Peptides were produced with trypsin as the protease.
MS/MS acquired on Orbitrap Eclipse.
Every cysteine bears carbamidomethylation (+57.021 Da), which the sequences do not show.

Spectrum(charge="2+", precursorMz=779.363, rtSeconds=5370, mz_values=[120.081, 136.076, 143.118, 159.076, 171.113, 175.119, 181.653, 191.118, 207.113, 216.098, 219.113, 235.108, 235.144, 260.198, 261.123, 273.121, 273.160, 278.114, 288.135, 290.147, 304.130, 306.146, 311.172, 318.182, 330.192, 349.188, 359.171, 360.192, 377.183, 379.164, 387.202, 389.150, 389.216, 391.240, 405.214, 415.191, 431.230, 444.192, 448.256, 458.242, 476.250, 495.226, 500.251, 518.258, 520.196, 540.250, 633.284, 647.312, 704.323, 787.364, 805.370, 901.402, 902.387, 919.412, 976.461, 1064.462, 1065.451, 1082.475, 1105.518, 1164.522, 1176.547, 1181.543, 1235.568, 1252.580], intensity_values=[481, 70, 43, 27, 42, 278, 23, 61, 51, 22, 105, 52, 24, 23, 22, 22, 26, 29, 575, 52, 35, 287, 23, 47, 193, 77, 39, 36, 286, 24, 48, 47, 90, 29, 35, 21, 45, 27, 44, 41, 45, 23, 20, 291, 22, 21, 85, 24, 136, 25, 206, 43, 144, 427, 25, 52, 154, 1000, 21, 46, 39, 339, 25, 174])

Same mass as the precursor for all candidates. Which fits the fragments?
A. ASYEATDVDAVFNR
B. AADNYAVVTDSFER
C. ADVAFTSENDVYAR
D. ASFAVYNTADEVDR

D, sequence ASFAVYNTADEVDR. b and y ions matched: 2 for A, 1 for B, 1 for C and 15 for D.

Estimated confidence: 99%
Peak annotations: 175.119 is y1, 290.147 is y2, 389.216 is y3, 518.258 is y4, 633.284 is y5, 704.323 is y6, 805.370 is y7, 919.412 is y8, 1082.475 is y9, 1181.543 is y10, 1252.580 is y11, 159.076 is b2, 306.146 is b3, 377.183 is b4, 476.250 is b5, 273.121 is y2-NH3, 500.251 is y4-H2O, 787.364 is y7-H2O, 901.402 is y8-H2O, 902.387 is y8-NH3, 1064.462 is y9-H2O, 1065.451 is y9-NH3, 1164.522 is y10-NH3, 288.135 is b3-H2O, 359.171 is b4-H2O, 458.242 is b5-H2O, 349.188 is a4, 448.256 is a5, 143.118 is internal AV-CO, 171.113 is internal AV, 191.118 is internal FA-CO, 207.113 is internal SF-CO, 216.098 is internal NT, 219.113 is internal FA, 235.108 is internal SF, 278.114 is internal YN, 318.182 is internal FAV, 379.164 is internal YNT, 405.214 is internal SFAV, 120.081 is imm(F), 136.076 is imm(Y)